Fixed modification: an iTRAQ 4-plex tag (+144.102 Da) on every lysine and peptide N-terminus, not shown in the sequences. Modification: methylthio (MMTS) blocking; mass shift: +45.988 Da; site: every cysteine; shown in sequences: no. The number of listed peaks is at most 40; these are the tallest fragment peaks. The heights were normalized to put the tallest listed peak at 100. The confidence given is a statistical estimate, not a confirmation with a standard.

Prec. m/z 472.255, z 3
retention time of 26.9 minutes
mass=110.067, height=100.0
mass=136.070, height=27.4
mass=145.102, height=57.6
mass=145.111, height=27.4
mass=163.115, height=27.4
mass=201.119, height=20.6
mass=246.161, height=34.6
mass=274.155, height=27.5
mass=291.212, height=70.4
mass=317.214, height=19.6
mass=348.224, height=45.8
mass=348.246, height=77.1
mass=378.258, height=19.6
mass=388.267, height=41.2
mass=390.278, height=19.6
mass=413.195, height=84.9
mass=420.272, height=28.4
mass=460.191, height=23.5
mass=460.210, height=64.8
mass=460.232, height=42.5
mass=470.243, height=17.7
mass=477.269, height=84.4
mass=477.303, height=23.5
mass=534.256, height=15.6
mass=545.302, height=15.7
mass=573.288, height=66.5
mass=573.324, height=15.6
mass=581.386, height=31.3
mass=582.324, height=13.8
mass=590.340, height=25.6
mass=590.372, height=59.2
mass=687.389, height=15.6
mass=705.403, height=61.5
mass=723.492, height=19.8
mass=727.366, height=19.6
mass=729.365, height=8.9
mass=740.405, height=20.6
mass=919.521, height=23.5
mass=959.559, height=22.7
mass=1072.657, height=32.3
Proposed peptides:
#1 EADIHDLEGK (possible, 50%)
#2 EADLHDLEGK (possible, 50%)
The sequence fits with Ile and with Leu.
Marked peaks (first sequence):
413.195,b_6^2
291.212,y_1
460.210,b_3
705.403,y_5
590.372,y_4
246.161,a_1
274.155,b_1
534.256,b_8^2
687.389,y_5-H2O

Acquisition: Sample species: Arabidopsis thaliana. Experimental condition: material: root; fraction: SCX fraction 48. Protein digestion was performed with trypsin. MS instrument: TripleTOF 5600.